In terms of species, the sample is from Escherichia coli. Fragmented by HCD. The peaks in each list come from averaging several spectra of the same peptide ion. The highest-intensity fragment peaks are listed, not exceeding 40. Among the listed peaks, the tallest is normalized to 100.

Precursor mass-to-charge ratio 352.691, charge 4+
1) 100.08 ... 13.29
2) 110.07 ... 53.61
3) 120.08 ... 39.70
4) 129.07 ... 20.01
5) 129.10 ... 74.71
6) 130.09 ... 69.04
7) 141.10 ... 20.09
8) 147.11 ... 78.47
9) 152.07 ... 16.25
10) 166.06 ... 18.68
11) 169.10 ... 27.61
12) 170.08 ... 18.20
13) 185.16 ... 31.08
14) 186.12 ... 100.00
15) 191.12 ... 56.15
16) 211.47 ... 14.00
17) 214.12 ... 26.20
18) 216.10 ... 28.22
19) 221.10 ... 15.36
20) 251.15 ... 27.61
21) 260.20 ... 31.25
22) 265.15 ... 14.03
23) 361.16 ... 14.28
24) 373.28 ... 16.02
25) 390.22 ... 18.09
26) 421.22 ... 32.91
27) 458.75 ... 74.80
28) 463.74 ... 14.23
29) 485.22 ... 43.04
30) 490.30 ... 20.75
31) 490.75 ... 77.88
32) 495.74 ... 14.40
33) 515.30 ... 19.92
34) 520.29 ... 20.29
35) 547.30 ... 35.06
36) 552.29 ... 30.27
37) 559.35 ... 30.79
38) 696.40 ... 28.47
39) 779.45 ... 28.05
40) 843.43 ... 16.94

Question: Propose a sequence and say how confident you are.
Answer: TNVIHM[+15.9949]HGELLK
Conf.: 0.99
Runners-up: none in contention

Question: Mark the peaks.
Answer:
110.07 immonium H
129.10 y1-18
130.09 y1-17
147.11 y1
216.10 b2
260.20 y2
373.28 y3
421.22 b11^3
458.75 y8-64^2
490.75 y8^2
515.30 y9-64^2
547.30 y9^2
559.35 y5
696.40 y6
779.45 y7-64
843.43 y7

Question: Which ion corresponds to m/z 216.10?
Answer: The signal at m/z 216.10 corresponds to b2, namely the first 2 residues (TN), charge 1+.

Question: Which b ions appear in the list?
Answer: b2 and b11.